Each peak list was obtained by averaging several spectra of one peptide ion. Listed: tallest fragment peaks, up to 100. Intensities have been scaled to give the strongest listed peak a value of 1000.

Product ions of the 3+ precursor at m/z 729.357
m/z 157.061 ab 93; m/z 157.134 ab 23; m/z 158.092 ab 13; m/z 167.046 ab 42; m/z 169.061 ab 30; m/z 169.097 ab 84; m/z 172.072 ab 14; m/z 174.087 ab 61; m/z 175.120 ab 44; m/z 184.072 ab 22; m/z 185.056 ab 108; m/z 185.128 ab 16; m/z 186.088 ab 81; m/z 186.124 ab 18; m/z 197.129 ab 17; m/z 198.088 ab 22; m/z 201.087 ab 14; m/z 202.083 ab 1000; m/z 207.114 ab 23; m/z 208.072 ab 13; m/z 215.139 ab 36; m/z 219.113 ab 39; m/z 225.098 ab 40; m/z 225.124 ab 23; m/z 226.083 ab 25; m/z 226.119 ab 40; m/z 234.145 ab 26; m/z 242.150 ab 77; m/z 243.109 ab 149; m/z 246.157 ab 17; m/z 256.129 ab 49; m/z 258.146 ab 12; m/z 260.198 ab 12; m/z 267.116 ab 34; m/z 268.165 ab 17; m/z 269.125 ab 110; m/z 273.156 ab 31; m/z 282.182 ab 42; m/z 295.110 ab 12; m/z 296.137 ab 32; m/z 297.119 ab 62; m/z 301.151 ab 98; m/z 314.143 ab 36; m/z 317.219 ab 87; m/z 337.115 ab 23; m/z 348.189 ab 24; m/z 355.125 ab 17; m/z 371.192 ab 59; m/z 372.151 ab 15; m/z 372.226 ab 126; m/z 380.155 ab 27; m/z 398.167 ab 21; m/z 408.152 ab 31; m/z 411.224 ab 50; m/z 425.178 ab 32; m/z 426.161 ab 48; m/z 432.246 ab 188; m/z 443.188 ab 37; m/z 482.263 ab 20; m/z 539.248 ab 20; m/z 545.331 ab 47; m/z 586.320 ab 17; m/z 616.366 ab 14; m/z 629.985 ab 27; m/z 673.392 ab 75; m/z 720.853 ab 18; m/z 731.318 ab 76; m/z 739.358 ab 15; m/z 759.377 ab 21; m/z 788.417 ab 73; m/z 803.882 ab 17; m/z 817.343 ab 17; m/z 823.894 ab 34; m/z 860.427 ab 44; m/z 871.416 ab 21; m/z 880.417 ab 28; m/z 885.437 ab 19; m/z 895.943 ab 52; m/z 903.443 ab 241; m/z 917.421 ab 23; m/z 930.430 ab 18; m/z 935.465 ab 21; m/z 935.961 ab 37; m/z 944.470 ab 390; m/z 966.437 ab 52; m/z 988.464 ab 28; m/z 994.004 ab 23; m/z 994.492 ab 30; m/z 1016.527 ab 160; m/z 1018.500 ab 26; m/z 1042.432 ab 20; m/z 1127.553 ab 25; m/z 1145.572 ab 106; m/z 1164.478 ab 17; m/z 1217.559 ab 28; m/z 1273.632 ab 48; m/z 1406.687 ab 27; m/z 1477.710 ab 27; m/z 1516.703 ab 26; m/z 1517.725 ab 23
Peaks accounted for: 260.198 [y2], 317.219 [y3], 432.246 [y4], 545.331 [y5], 616.366 [y6], 673.392 [y7], 788.417 [y8], 903.443 [y9], 1016.527 [y10], 1145.572 [y11], 1273.632 [y13], 185.128 [b2], 885.437 [y9-18], 1127.553 [y11-18], 157.134 [a2], 242.150 [int GAI], 371.192 [int GAEI]
Assignment: ALEEQRAN(+0.98)GAEIDDGAIN(+0.98)GIK (99%)
Mods: deamidation on N8 and deamidation on N18; Matched intensity: 23%; Bonds covered: 12 of 20; Order not shown by the fragments: A1-L2, E3-N8, G9-A10, I20-K21

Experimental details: The sample was sourced from Escherichia coli. Fragmented using HCD.